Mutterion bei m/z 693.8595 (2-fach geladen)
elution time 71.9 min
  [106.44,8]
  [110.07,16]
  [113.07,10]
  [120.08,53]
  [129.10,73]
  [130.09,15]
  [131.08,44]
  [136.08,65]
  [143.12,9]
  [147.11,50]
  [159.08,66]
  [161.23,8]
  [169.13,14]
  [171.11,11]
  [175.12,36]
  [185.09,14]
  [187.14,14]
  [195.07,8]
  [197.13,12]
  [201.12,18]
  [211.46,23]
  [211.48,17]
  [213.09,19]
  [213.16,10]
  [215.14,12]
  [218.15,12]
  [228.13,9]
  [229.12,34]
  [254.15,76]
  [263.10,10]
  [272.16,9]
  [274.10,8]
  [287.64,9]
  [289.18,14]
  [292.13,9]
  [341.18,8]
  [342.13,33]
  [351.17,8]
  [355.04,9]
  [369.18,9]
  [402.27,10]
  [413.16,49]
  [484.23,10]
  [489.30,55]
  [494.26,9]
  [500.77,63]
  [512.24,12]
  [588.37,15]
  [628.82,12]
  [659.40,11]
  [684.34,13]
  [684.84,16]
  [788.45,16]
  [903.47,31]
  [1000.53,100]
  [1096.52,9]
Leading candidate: GTLDPDEAVSLAAK
Est. probability: 99%
Modified residues: none
Calculated monoisotopic mass: 1385.7038 Da
Precursor error: +0.4 ppm
Bond coverage: 12 of 13
Peptide ends: one end was not made by the enzyme
Stretches of unproven order: G1-T2
Fragment matches: y1-18 at 129.10; y1-17 at 130.09; a2 at 131.08; internal AV-28 at 143.12; y1 at 147.11; b2 at 159.08; internal AV at 171.11; internal DP-28 at 185.09; internal TL-28 at 187.14; internal TL-18 at 197.13; y2-17 at 201.12; internal DP at 213.09; internal TL at 215.14; y2 at 218.15; internal LD at 229.12; b3-18 at 254.15; b3 at 272.16; y3 at 289.18; internal PDE at 342.13; b4-18 at 369.18; y4 at 402.27; internal PDEA at 413.16; b5 at 484.23; y5 at 489.30; y10^2+ at 500.77; internal PDEAV at 512.24; y6 at 588.37; y7 at 659.40; y8 at 788.45; y9 at 903.47; y10 at 1000.53

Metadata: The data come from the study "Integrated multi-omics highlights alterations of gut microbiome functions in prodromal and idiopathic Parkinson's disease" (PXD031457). Sample conditions: organism: human gut metagenome; material: feces. Protease: trypsin. Spectrometer: Q Exactive HF.